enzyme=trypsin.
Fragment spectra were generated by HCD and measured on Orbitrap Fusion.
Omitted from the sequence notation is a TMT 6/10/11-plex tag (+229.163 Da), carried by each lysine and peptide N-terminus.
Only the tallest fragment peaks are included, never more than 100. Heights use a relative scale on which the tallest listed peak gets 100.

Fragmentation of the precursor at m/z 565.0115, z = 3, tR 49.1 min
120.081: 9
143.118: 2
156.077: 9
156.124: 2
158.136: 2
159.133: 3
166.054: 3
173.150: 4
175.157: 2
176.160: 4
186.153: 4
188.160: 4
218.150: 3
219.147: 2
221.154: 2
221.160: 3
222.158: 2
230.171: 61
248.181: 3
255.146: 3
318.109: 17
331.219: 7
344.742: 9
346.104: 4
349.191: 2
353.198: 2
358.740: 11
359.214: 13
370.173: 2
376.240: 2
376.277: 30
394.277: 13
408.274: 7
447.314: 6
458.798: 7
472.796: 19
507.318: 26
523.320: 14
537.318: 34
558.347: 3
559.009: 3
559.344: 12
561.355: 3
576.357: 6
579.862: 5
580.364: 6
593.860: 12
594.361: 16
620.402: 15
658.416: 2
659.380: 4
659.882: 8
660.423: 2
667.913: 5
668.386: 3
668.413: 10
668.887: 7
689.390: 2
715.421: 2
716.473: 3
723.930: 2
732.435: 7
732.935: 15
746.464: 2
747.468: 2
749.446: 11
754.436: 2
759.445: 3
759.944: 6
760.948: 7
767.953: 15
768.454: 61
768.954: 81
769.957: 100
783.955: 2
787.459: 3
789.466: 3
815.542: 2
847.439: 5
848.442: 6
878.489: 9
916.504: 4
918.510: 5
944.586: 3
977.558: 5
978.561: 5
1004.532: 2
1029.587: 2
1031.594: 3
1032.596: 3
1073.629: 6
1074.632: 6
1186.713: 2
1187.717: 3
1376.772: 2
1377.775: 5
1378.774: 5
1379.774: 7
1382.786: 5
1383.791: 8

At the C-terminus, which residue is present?
Lysine (K).

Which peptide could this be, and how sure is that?
EKVEEIMK
Probability correct: 99%
Runners-up: none

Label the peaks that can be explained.
y1 at 376.277, y2 at 507.318, y3 at 620.402, y4 at 749.446, y5 at 878.489, y6 at 977.558, y7++ at 667.913, b1 at 359.214, b2 at 716.473, b2++ at 358.740, b3 at 815.542, b3++ at 408.274, b4 at 944.586, b4++ at 472.796, b5 at 1073.629, b5++ at 537.318, b6 at 1186.713, b6++ at 593.860, b7++ at 659.380, a1 at 331.219, p-H2O+++ at 559.009, KVEE internal at 715.421, intact tag at 230.171, b6++ isotope at 594.361, y6 isotope at 978.561, b5 isotope at 1074.632, b6 isotope at 1187.717

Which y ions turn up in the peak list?
y1, y2, y3, y4, y5, y6 and y7.

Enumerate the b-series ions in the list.
b1, b2, b3, b4, b5, b6 and b7.

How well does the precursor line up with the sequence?
Since the calculated m/z is 565.0106, the error works out to +1.6 ppm.